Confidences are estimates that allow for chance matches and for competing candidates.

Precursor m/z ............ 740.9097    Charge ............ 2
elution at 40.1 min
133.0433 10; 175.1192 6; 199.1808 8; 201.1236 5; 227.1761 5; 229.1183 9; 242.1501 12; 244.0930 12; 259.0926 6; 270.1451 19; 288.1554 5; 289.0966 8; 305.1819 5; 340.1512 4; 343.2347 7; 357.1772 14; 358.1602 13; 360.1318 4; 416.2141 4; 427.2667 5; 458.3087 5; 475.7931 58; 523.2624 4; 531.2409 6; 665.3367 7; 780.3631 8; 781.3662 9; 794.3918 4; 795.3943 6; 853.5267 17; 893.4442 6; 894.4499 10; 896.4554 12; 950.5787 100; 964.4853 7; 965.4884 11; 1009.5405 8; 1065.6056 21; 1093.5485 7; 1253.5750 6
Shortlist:
1) SSLQDPPANIIVAR	90%
Mods: none; Elemental formula: C64H109N19O21; Calculated mass: 1479.8045 Da; Cleavages seen: 6 of 13; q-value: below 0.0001
Assignments:
950.5787: y9
475.7931: y9^2
1065.6056: y10
270.1451: b3-18
853.5267: y8
357.1772: internal-LQD
244.0930: internal-QD
242.1501: internal-LQ
531.2409: b5
175.1192: y1
458.3087: y4
427.2667: y8^2
288.1554: b3
201.1236: internal-SL
416.2141: b4
Another precursor seems to contribute: LLC(+57.02)QALDAAGAGYR (2+), giving b2 227.1761, y5 523.2624, y7 665.3367, y8 780.3631, y9 893.4442, y10 964.4853

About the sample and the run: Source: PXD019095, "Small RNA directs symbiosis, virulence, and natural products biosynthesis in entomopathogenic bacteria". Sample from Photorhabdus laumondii. Digestion: trypsin. Instrument of acquisition: Q Exactive.